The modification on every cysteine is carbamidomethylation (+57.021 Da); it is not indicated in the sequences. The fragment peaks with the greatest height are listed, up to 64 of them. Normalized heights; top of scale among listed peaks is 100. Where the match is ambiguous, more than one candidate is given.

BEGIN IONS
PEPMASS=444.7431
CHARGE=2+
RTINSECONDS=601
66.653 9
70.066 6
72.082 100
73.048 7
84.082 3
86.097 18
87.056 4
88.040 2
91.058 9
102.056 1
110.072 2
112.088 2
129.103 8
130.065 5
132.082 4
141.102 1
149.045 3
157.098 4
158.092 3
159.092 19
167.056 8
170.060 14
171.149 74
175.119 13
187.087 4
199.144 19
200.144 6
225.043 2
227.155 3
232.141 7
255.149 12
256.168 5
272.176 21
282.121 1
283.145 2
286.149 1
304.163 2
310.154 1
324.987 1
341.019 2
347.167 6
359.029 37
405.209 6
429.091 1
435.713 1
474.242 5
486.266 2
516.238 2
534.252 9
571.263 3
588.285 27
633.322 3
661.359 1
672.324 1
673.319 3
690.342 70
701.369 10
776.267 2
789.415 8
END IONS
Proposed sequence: VVGVETER
Certainty: 99%
Molecular formula: C37H65N11O14 | Calculated mass: 887.4712 Da | Error: +0.5 ppm | Share of listed intensity explained: 55% | Cleavages seen: 7 of 7 | From protein: Inner membrane protein YqiK (MXAN_3571, Q1D6G2) | Location: 310-317 | Observed mass: 887.472 Da | Residues whose order the peaks leave open: none
Peak identities:
ion	m/z
immonium V	72.08
immonium E	102.06
immonium R-NH3	112.09
internal VG-CO	129.10
internal VG	157.10
y1-NH3	158.09
a2	171.15
y1	175.12
b2	199.14
b3	256.17
y2-H2O	286.15
y2	304.16
y3	405.21
y4-H2O	516.24
y4	534.25
y5	633.32
y6-NH3	673.32
y6	690.34
y7	789.42

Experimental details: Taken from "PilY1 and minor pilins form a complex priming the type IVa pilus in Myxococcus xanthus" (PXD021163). Source species: Myxococcus xanthus DK 1622. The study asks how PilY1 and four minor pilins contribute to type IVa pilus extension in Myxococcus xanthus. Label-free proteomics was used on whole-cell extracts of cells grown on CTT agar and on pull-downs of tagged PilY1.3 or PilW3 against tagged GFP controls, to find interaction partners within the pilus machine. The sample: strain: DK1622 derivative. Digestion enzyme: trypsin. The experiment used Q Exactive as its mass spectrometer.